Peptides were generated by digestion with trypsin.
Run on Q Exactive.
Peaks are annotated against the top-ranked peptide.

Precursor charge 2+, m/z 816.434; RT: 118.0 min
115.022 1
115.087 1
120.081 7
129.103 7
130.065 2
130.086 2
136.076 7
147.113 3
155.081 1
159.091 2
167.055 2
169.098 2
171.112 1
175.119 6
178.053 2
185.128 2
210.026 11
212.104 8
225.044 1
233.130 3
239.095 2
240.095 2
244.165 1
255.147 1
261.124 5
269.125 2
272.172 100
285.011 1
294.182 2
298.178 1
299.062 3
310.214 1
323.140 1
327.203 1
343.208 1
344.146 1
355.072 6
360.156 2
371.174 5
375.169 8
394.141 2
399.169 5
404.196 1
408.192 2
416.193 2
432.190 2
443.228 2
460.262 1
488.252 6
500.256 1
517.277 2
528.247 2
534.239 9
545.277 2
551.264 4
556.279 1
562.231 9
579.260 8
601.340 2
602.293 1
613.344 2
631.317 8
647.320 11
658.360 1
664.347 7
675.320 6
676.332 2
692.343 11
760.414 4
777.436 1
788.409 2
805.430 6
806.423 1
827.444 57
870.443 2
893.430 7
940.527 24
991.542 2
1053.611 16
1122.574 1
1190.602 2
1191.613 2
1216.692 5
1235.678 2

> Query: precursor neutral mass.
Mass (neutral) 1630.853 Da, computed as (m/z − 1.00728) × 2.

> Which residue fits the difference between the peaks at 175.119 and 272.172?
It works out to 97.053, which fits proline (P) (residue mass 97.053).

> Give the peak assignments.
120.081 (imm. F); 136.076 (imm. Y); 155.081 (internal GP); 175.119 (y1); 212.104 (internal PN); 255.147 (y2-NH3); 269.125 (internal GPN); 272.172 (y2); 294.182 (internal PVP); 310.214 (internal IPV); 360.156 (internal PFD); 375.169 (internal PNY); 399.169 (b4-NH3); 416.193 (b4); 432.190 (internal GPNY); 488.252 (internal PNYI); 551.264 (a5); 556.279 (internal PVPFD); 562.231 (b5-NH3); 579.260 (b5); 601.340 (internal PNYII); 631.317 (y5); 664.347 (a6); 675.320 (b6-NH3); 692.343 (b6); 777.436 (a7); 788.409 (b7-NH3); 805.430 (b7); 827.444 (y7); 940.527 (y8); 1053.611 (y9); 1216.692 (y10)

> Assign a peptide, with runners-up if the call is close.
FGPNYIIPVPFDPR
Confidence: 99%